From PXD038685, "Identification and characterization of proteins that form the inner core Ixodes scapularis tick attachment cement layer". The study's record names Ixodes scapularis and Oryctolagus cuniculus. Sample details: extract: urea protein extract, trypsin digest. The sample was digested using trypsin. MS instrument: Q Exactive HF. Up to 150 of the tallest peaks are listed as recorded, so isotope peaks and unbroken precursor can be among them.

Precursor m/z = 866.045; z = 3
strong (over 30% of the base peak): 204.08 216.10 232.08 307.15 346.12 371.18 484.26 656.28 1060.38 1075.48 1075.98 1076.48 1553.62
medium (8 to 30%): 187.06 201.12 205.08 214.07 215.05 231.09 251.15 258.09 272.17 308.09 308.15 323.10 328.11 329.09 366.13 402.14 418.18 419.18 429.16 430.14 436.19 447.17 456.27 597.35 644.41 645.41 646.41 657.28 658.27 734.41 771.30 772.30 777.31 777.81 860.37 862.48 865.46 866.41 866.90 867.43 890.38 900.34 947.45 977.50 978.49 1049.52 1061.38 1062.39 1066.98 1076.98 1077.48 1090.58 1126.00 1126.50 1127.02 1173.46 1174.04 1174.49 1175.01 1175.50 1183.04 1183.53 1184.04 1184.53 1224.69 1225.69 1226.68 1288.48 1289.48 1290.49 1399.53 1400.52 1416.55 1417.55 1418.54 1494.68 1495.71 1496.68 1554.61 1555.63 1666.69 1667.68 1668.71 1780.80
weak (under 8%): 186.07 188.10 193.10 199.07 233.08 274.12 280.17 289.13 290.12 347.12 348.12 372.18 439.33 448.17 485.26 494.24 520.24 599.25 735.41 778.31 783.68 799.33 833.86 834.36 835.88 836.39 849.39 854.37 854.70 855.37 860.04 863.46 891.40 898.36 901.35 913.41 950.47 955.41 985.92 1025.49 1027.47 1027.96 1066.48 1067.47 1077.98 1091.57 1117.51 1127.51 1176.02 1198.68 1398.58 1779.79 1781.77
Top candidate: C(+57.02)ANTPC(+57.02)IILHQDIC(+57.02)EDGYEC(+57.02)K, probability 0.99
Chemical formula: C106H166N30O38S4; Theoretical neutral mass: 2595.0862 Da; Matched intensity: 68%; Bonds covered: 16 of 20; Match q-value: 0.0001; Measured neutral mass: 2595.113 Da
Matched peaks: 204.08 = a2, 1075.48 = y17²⁺, 1075.98 = y17²⁺ isotope, 232.08 = b2, 656.28 = y5, 346.12 = b3, 1076.48 = y17²⁺ 2nd isotope, 307.15 = y2, 1553.62 = y12, 371.18 = PC(+57.02)I internal, 1060.38 = y8, 216.10 = NT internal, 484.26 = PC(+57.02)II internal, 258.09 = PC(+57.02) internal, 657.28 = y5 isotope, 447.17 = b4, 1174.49 = y19-NH3²⁺, 1554.61 = y12 isotope, 1076.98 = y17²⁺ 3rd isotope, 1288.48 = y10, 771.30 = y6, 1173.46 = y9, 1416.55 = y11, 1666.69 = y13, 1399.53 = y11-NH3, 418.18 = y3-H2O, 1667.68 = y13 isotope, 1289.48 = y10 isotope, 1061.38 = y8 isotope, 1126.50 = y18²⁺ isotope, 430.14 = b4-NH3, 1183.04 = y19²⁺, 1417.55 = y11 isotope, 429.16 = b4-H2O, 436.19 = y3, 900.34 = y7, 777.31 = y12²⁺, 1126.00 = y18²⁺, 777.81 = y12²⁺ isotope, 1174.04 = y19-H2O²⁺, 328.11 = b3-H2O, 597.35 = PC(+57.02)IIL internal, 419.18 = a4, 772.30 = y6 isotope, 329.09 = b3-NH3, 890.38 = y14²⁺, 860.37 = precursor-NH3³⁺, 1066.98 = y17-NH3²⁺, 251.15 = LH internal, 308.15 = y2 isotope, 205.08 = a2 isotope, 1290.49 = y10 2nd isotope, 1780.80 = y14 isotope, 1062.39 = y8 2nd isotope, 214.07 = b2-H2O, 834.36 = y13²⁺ isotope, 290.12 = y2-NH3, 448.17 = b4 isotope, 289.13 = y2-H2O, 494.24 = LHQD internal, 778.31 = y12²⁺ 2nd isotope, 347.12 = b3 isotope, 372.18 = PC(+57.02)I internal isotope, 233.08 = b2 isotope, 188.10 = NT-CO internal, 485.26 = PC(+57.02)II internal isotope, 799.33 = b7-H2O, 901.35 = y7 isotope, 1066.48 = y17-H2O²⁺, 274.12 = C(+57.02)I internal, 860.04 = precursor-H2O³⁺, 1025.49 = b9-H2O, 913.41 = b15²⁺, 1779.79 = y14, 1067.47 = y17-NH3²⁺ isotope, 833.86 = y13²⁺, 599.25 = y4